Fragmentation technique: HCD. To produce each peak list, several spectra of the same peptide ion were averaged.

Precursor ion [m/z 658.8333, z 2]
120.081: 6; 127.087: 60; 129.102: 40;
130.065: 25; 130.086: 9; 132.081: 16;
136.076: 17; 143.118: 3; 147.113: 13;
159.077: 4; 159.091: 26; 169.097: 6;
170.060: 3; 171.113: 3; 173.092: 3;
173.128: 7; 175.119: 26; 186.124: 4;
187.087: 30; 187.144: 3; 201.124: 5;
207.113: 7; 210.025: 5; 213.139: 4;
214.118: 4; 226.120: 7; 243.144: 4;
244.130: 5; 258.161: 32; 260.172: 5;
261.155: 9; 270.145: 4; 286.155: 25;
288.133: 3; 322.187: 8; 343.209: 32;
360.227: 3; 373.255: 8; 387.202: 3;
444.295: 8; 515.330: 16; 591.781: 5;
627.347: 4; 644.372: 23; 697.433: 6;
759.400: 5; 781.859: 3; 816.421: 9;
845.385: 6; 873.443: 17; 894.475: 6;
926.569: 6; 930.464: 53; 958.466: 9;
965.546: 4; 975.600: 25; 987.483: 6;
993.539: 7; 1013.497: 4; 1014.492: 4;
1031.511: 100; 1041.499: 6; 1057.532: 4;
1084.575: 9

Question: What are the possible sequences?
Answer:
#1 VWTGGGDEAAL(me)AR	near certain

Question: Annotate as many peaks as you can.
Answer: 159.077 (internal TG), 159.091 (immonium W), 175.119 (y1), 258.161 (a2), 286.155 (b2), 288.133 (internal WT), 373.255 (y3), 387.202 (b3), 444.295 (y4), 515.330 (y5), 627.347 (y6-NH3), 644.372 (y6), 759.400 (y7), 816.421 (y8), 873.443 (y9), 930.464 (y10), 1013.497 (y11-H2O), 1014.492 (y11-NH3), 1031.511 (y11)